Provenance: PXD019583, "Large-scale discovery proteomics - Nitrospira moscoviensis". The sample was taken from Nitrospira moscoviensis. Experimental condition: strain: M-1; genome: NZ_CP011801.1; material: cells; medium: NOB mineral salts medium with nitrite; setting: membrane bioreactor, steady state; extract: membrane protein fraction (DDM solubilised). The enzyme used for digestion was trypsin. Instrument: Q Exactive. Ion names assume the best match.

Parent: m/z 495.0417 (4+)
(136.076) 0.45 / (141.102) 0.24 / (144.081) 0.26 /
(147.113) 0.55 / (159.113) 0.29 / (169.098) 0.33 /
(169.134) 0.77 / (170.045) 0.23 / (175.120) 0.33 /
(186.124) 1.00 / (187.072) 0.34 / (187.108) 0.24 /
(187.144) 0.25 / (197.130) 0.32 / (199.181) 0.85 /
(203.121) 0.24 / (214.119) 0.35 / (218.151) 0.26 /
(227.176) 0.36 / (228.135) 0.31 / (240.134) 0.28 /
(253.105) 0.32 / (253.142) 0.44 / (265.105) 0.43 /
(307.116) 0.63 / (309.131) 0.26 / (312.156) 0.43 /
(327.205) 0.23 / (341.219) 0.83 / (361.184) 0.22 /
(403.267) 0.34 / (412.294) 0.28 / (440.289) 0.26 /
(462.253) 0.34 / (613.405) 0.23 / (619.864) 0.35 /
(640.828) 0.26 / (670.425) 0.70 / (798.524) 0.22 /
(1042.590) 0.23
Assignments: 147.113 is y1 +K, 218.151 is y2 +A, 403.267 is y3 +K(+57.02), 613.405 is y5 +PI, 670.425 is y6 +G, 798.524 is y7 +K, 1042.590 is y9 +DE, 619.864 is y11 2+ +PV, 227.176 is b2 +LI, 341.219 is b3 +N, 440.289 is b4 +V, 327.205 is y6-NH3 2+, 199.181 is a2, 412.294 is a4, 312.156 is internal PVD
Assignment: LINVLGEPVDEKGPIK(+57.02)AK, probability 0.85
Modifications: carbamidomethylation on K16
Calculated mass: 1976.1306 Da
Explained intensity: 40%
Protein: ATP synthase subunit beta (atpD, A0A0K2G7Z8)
Protein's organism: Nitrospira moscoviensis
Precursor neutral mass: 1976.138 Da
Stretches of unproven order: L5-E7, P8-V9, D10-E11, P14-I15